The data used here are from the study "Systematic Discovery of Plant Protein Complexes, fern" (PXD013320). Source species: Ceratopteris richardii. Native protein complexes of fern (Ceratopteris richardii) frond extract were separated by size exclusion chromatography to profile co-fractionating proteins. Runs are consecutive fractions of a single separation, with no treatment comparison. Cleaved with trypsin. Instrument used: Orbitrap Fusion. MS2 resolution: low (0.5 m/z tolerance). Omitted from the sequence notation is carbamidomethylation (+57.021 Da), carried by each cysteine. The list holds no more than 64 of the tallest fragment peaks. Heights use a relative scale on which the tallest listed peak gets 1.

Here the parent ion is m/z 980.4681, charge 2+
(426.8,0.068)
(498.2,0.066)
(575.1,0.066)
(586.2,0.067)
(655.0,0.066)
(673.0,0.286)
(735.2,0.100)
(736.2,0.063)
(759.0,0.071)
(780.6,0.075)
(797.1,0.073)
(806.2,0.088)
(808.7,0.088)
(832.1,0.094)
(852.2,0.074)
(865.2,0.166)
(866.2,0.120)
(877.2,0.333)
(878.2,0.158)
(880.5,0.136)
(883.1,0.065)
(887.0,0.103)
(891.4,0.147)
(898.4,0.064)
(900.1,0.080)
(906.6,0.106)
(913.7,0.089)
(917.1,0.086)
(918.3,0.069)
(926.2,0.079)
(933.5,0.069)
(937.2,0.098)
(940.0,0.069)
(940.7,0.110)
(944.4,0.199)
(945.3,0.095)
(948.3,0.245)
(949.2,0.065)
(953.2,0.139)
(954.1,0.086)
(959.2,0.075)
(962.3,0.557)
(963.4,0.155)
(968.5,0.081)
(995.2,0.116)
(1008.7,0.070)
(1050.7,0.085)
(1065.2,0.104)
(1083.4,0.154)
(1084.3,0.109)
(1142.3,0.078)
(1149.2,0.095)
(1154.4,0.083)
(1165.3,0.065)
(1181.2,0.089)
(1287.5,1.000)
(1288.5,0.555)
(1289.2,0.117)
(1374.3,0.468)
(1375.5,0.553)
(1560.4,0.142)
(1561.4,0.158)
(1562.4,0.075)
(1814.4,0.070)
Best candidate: EAAQWSPELAAACEIWK (confident, 99%)
Modifications: only the fixed ones; Formula: C88H130N22O27S; Error: +1.0 ppm; Explained intensity: 44%; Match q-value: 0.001; Precursor neutral mass: 1958.922 Da
Assignments:
575.1: y4
586.2: b5
655.0: b6-H2O
673.0: b6
735.2: y5
780.6: y13++
806.2: y6
877.2: y7
878.2: y7 isotope
880.5: y15++
948.3: y8
949.2: y8 isotope
995.2: b9-NH3
1083.4: b10
1084.3: b10 isotope
1154.4: b11
1287.5: y11
1288.5: y11 isotope
1374.3: y12